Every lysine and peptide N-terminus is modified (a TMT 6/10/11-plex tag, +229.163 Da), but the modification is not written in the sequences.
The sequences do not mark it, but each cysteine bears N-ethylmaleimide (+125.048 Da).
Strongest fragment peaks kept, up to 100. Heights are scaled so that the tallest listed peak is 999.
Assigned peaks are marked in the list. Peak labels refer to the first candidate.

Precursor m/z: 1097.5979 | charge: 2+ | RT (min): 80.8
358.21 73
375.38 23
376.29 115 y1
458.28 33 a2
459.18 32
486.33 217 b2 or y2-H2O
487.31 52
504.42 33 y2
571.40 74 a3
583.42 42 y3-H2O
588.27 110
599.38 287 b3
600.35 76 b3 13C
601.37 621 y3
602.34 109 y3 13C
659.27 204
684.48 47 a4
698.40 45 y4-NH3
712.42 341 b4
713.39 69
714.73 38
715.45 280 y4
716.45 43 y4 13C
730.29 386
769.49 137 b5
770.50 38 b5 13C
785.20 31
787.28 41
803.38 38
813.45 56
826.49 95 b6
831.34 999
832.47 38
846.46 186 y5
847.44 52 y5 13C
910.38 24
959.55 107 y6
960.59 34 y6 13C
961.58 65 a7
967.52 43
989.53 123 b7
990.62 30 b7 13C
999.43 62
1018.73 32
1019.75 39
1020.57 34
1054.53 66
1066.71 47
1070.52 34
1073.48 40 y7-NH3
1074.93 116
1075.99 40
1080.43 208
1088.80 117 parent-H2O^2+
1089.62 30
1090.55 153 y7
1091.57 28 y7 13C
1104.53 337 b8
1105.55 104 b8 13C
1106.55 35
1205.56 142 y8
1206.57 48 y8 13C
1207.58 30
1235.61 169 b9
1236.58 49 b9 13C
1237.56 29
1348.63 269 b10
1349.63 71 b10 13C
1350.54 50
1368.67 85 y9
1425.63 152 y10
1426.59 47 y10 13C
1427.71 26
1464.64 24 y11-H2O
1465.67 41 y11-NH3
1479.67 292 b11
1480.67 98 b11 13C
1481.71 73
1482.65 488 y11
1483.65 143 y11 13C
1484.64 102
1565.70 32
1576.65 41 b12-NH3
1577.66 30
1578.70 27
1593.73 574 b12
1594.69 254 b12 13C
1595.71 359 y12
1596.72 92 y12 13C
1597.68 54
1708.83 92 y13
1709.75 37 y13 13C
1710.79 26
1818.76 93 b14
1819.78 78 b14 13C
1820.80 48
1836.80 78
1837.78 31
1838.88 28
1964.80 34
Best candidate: QQLLGGYDMLMNPQK, 99%
Modified residues: only the fixed ones
Precursor error: +5.5 ppm
Matched intensity: 68%
Bonds covered: 13 of 14
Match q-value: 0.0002
Source protein: Protein arginine methyltransferase NDUFAF7, mitochondrial (Ndufaf7, Q9CWG8)
Precursor neutral mass: 2193.181 Da

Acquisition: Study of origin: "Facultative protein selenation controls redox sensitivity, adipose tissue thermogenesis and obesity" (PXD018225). The material is from Mus musculus. Digestion of the proteins employed trypsin. Which instrument and fragmentation? LTQ Orbitrap Velos and CID. Fragment masses are of low resolution, good to about 0.5 m/z.